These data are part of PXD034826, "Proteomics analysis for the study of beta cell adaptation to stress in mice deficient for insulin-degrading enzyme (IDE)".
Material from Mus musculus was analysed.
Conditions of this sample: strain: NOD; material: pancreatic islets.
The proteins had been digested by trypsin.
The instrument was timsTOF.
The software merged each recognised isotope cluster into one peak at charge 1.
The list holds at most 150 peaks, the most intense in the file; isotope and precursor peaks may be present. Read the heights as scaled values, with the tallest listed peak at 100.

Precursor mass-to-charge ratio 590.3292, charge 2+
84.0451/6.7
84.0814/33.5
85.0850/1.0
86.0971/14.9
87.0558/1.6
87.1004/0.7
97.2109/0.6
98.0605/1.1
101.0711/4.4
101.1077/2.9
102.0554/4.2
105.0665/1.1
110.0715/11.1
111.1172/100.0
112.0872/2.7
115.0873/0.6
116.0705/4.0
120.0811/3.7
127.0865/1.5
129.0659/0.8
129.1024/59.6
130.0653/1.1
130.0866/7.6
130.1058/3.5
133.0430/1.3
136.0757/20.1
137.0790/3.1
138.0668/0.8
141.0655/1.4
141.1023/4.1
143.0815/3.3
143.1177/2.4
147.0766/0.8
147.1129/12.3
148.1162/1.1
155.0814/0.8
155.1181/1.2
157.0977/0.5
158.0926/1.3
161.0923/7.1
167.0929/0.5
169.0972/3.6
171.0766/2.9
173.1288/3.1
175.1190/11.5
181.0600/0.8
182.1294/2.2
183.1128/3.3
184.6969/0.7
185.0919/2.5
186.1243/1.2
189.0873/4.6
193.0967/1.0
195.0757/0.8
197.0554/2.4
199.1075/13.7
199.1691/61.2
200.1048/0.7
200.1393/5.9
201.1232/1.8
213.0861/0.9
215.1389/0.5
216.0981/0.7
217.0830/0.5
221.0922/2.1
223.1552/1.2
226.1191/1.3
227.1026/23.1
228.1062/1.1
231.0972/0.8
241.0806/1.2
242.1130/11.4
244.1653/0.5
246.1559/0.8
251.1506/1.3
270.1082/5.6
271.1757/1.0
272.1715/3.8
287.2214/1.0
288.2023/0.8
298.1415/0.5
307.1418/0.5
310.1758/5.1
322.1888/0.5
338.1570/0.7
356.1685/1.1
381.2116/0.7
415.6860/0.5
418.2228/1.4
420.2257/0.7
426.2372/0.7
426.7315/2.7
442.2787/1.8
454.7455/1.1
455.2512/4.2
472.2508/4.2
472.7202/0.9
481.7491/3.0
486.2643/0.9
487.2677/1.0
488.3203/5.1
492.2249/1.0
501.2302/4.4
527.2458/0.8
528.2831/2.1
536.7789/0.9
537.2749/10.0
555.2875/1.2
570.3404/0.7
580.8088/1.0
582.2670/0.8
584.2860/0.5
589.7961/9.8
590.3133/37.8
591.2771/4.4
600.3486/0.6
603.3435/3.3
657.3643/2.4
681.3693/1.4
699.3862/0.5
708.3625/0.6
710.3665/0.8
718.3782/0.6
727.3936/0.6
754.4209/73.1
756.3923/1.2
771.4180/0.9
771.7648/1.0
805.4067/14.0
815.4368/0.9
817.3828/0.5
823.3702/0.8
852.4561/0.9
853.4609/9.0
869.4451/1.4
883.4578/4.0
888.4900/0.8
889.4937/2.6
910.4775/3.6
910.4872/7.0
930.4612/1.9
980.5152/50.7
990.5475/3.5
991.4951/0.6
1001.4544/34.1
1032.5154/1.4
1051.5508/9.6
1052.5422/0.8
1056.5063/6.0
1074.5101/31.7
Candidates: {"KAPEPSQGLPR": "99%"}
Chemical formula: C51H86N16O16; Monoisotopic mass: 1178.6408 Da; Precursor mass error: +2.6 ppm; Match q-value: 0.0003; Neutral mass: 1178.644 Da; Residues whose order the peaks leave open: G8-L9
Fragment assignments:
84.05: imm E-H2O
84.08: imm K-NH3
85.09: imm K-NH3 M+1
86.10: imm L/I
87.10: imm L/I M+1
101.07: imm Q
101.11: a1
102.06: imm E
112.09: imm R-NH3
158.09: y1-NH3
175.12: y1
182.13: b2-H2O
183.11: b2-NH3
200.14: b2
272.17: y2
298.14: internal-APE
426.24: b4
442.28: y4
454.75: b9++
570.34: y5
657.36: y6
754.42: y7
883.46: y8
980.52: y9
1051.55: y10